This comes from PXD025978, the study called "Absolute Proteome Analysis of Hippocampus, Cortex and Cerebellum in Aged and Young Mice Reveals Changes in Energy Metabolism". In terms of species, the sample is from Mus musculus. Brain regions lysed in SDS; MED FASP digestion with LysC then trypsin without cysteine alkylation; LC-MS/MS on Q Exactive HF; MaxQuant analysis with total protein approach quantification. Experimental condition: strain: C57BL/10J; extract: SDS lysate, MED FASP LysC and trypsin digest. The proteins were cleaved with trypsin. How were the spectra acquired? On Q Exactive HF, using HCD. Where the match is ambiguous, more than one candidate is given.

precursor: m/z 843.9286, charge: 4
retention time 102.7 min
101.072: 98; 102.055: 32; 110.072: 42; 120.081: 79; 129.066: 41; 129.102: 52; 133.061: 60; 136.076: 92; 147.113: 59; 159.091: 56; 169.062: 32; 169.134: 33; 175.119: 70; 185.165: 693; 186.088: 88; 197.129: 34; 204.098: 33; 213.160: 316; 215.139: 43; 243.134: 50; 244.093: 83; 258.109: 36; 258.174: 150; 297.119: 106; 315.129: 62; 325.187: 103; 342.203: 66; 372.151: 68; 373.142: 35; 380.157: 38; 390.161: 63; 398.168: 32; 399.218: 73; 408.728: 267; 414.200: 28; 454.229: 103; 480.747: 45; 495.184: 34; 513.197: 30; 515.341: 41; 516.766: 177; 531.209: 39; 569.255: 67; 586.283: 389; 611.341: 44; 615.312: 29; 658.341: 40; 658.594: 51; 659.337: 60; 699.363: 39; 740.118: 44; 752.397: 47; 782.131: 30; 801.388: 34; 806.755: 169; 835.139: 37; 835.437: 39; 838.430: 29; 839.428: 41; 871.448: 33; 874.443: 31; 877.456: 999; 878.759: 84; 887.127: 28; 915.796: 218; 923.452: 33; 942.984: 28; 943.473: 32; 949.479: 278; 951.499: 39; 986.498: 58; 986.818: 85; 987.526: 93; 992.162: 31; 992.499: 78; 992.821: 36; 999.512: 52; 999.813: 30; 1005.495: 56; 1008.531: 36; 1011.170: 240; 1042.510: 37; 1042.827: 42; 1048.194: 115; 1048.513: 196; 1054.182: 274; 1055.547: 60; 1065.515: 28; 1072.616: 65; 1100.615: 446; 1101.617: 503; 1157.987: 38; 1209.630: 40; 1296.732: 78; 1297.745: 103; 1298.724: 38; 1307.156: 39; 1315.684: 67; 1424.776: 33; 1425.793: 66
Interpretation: VIEGQTDPDYQLLGQRLEGLDTDWDALRR (0.99)
Precursor mass error: +3.2 ppm
Share of listed intensity explained: 54%
Backbone bonds with an ion: 14 of 28
Species: Mus musculus
Neutral mass: 3371.685 Da
Residues the ladder does not order: V1-I2, P8-D9, Q11-G14, Q15-E18, G19-D21, T22-D23, W24-D25, A26-R28
Ion assignments: 101.072 (imm. Q), 102.055 (imm. E), 136.076 (imm. Y), 159.091 (imm. W), 175.119 (y1), 185.165 (a2), 186.088 (internal GQ), 213.160 (b2), 215.139 (internal IE-CO), 243.134 (internal IE), 258.174 (y4 2+), 297.119 (internal EGQ-H2O), 315.129 (internal EGQ), 342.203 (b3), 408.728 (y6 2+), 515.341 (y4), 516.766 (y8 2+), 615.312 (y15 3+), 659.337 (y11 2+), 752.397 (y19 3+), 806.755 (y20 3+), 839.428 (precursor-H2O 4+), 877.456 (y22 3+), 915.796 (y23 3+), 949.479 (y24 3+), 992.162 (y25 3+), 992.499 (y25 3+ 13C), 1011.170 (y26 3+), 1048.513 (b19-NH3 2+), 1054.182 (y27 3+), 1055.547 (y18-NH3 2+), 1209.630 (y20 2+), 1307.156 (y22-NH3 2+), 1315.684 (y22 2+)